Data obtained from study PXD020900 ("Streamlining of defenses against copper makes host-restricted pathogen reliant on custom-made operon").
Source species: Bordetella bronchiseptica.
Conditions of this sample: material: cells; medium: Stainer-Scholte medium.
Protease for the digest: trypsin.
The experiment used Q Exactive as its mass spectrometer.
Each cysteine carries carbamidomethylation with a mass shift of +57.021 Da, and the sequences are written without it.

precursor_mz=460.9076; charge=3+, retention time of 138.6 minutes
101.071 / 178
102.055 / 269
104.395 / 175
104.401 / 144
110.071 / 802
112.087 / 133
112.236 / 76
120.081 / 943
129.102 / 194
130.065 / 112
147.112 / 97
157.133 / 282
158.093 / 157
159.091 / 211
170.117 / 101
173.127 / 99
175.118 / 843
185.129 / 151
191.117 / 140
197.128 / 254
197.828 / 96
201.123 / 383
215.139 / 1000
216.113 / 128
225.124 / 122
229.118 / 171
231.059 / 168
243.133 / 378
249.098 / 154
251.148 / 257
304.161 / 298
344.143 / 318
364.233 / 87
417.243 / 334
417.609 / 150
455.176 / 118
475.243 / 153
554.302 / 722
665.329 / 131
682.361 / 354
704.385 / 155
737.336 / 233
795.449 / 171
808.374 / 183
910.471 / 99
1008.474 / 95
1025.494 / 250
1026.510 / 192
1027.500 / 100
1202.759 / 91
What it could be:
  IELDDLQHIER, 99%
PTMs: none; Precursor error: -2.5 ppm; Share of listed intensity explained: 61%; Cleavages seen: 9 of 10; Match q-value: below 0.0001; Organism: Bordetella bronchiseptica; Precursor neutral mass: 1379.701 Da; Residues whose order the peaks leave open: I1-E2
What each peak is: 101.071 (imm Q), 102.055 (imm E), 110.071 (imm H), 112.087 (imm R-NH3), 158.093 (y(1)-NH3), 175.118 (y(1)), 201.123 (int LD-CO), 215.139 (a(2)), 225.124 (b(2)-H2O), 229.118 (int LD), 231.059 (int DD), 243.133 (b(2)), 251.148 (int HI), 304.161 (y(2)), 344.143 (int LDD), 417.243 (y(3)), 554.302 (y(4)), 665.329 (y(5)-NH3), 682.361 (y(5)), 795.449 (y(6)), 910.471 (y(7)), 1008.474 (y(8)-NH3), 1025.494 (y(8))